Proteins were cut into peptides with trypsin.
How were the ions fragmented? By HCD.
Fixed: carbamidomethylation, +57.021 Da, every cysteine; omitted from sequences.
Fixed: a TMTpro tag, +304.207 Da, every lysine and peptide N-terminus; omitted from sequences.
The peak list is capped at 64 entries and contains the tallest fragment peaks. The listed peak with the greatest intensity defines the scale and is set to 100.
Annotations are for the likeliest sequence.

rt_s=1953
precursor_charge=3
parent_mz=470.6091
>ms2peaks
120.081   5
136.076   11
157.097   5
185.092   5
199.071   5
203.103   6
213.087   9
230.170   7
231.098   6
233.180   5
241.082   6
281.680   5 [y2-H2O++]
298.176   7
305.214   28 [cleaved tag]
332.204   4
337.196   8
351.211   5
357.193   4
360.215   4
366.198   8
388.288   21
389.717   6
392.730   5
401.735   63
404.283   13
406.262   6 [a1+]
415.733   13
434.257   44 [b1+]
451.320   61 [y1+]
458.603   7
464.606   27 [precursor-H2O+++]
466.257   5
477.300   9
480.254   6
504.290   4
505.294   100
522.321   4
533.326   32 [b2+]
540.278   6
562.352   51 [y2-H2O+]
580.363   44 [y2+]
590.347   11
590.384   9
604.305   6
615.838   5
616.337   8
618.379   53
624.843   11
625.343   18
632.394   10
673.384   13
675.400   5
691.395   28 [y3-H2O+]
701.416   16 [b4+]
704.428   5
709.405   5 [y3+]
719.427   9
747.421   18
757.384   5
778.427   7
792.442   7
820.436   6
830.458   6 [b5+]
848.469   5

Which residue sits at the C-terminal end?
That is lysine (K).

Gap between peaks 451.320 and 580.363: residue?
The spacing comes out at 129.043. That corresponds to glutamate (E), residue mass 129.043.

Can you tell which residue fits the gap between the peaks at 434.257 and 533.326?
Taking the difference yields 99.069, in agreement with valine (V), residue mass 99.068.

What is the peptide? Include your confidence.
1. EVAPEEK (0.95)

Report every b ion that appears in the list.
b1, b2, b4 and b5.

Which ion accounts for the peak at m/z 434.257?
Ion: b1+. m/z: 434.257. Corresponds to the first residue (E), charge 1+.

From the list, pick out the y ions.
y1, y2 and y3.